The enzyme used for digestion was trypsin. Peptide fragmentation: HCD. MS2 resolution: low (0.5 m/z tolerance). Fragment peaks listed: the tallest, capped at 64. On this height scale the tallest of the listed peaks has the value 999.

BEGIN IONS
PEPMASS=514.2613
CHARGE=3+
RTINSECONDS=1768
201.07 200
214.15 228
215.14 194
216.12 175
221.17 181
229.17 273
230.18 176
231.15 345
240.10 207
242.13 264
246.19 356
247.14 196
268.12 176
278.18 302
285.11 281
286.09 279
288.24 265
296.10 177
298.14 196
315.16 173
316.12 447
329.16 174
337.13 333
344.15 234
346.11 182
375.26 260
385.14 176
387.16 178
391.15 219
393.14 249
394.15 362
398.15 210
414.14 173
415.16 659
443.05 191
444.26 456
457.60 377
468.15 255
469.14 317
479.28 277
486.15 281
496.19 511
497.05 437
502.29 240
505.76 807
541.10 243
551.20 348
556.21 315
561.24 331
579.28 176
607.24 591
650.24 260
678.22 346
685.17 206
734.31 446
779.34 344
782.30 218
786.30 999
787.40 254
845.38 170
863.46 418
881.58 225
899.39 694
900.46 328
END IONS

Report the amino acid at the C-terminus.
Residue: lysine (K).

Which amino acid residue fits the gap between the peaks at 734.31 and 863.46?
Peak-to-peak difference 129.15; matches glutamate (E), residue mass 129.04.

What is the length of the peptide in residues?
The peptide is 13 residues long.

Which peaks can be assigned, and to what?
a2: 214.15
b2: 242.13
y2: 278.18
b3: 329.16
y3: 391.15
b4: 444.26
y8²⁺: 468.15
y4-NH3: 502.29
b5 or y10²⁺: 607.24
y11²⁺: 650.24
b6: 678.22
y6: 734.31
y7: 863.46

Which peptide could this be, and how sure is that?
KLSDYAESQQLMK - 99%

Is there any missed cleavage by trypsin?
1: after K1.